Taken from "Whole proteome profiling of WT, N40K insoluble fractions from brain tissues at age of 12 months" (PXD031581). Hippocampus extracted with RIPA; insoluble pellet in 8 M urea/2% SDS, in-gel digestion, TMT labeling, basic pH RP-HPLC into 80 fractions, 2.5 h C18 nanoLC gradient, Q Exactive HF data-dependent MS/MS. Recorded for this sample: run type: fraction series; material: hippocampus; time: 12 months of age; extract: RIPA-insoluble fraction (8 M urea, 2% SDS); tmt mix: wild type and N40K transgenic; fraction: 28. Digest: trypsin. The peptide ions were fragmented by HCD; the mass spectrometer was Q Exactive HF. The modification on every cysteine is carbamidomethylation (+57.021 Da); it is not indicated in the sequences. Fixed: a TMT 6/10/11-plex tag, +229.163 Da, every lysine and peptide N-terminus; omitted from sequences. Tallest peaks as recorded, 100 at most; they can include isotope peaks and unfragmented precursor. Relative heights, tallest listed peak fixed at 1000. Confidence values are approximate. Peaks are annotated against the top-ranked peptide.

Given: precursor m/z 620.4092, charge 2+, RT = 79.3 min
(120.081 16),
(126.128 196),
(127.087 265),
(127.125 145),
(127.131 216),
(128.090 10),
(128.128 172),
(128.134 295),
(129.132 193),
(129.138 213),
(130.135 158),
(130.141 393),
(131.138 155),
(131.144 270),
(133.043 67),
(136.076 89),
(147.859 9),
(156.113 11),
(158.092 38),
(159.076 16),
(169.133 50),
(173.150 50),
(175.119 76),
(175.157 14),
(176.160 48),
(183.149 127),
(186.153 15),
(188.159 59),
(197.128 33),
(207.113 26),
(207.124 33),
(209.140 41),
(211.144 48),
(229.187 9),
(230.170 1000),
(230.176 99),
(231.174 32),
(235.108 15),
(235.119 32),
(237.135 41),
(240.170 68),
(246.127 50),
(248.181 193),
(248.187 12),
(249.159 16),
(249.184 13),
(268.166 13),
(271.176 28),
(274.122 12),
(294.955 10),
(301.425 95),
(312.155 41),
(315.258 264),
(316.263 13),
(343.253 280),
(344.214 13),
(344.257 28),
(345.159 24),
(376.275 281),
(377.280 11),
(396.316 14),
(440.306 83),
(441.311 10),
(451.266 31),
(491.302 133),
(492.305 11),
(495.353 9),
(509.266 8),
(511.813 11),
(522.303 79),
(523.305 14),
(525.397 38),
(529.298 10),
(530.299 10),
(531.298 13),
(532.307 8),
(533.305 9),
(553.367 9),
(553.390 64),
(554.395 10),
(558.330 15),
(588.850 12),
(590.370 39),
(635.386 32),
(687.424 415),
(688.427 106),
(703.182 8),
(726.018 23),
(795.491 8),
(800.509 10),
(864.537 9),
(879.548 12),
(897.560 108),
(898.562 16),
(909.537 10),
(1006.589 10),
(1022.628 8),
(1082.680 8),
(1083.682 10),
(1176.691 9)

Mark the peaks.
| m/z | ion |
|---|---|
| 376.28 | y_1 |
| 491.30 | y_2 |
| 590.37 | y_3 |
| 687.42 | y_4 |
| 344.21 | y_4++ |
| 800.51 | y_5 |
| 897.56 | y_6 |
| 343.25 | b_1 |
| 440.31 | b_2 |
| 553.39 | b_3 |
| 864.54 | b_6 |
| 879.55 | y_6-H2O |
| 315.26 | a_1 |
| 525.40 | a_3 |
| 312.16 | internal PVD |
| 230.17 | cleaved tag |
| 126.13 | tag reporter |
| 127.13 | tag reporter |
| 127.13 | tag reporter |
| 128.13 | tag reporter |
| 128.13 | tag reporter |
| 129.13 | tag reporter |
| 129.14 | tag reporter |
| 130.14 | tag reporter |
| 130.14 | tag reporter |
| 131.14 | tag reporter |
| 131.14 | tag reporter |
| 231.17 | cleaved tag iso1 |
| 316.26 | a_1 iso1 |
| 344.26 | b_1 iso1 |
| 377.28 | y_1 iso1 |
| 441.31 | b_2 iso1 |
| 492.31 | y_2 iso1 |
| 554.40 | b_3 iso1 |
| 688.43 | y_4 iso1 |
| 898.56 | y_6 iso1 |

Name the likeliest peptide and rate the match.
1. LPIPVDK (fairly high)
2. LPLPVDK (very low)
3. IPLPVDK (very low)

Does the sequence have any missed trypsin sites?
Missed cleavages: none.

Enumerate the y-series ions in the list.
y1, y2, y3, y4, y5 and y6.